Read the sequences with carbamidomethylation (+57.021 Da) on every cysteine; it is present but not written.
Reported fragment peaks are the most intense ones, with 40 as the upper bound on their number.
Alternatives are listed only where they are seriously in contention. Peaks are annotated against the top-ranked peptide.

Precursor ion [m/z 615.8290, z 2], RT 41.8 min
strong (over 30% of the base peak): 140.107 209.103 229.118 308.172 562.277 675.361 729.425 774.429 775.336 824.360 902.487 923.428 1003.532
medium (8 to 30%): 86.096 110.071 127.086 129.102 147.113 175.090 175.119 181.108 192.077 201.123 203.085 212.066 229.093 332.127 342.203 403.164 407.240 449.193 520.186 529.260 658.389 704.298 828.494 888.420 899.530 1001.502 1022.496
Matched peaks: y1 at 147.11, y6 at 658.39, y7 at 729.43, y8 at 828.49, y9 at 899.53, b2 at 203.09, b3 at 332.13, b4 at 403.16, y1-H2O at 129.10, y2-NH3 at 201.12, a2 at 175.09
Proposed sequence: AMEAVAAQGK[+56.0262]AK (90%)
Mods: propionylation on K10 | Molecular formula: C52H91N15O17S | Measured neutral mass: 1229.643 Da | Order not shown by the fragments: A1-M2, A7-A11

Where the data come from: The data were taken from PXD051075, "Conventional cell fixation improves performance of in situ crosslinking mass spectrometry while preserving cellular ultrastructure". Species in the dataset: Escherichia coli and Homo sapiens. Conditions of this sample: strain: A549; material: cells; treatment: no fixation; dose: 1 mM labeling reagent; time: 30 min labeling; medium: Ham's F-12K with 10% FBS. The proteins underwent trypsin digestion. Peptides were fragmented with HCD and the spectra were recorded on Orbitrap Eclipse.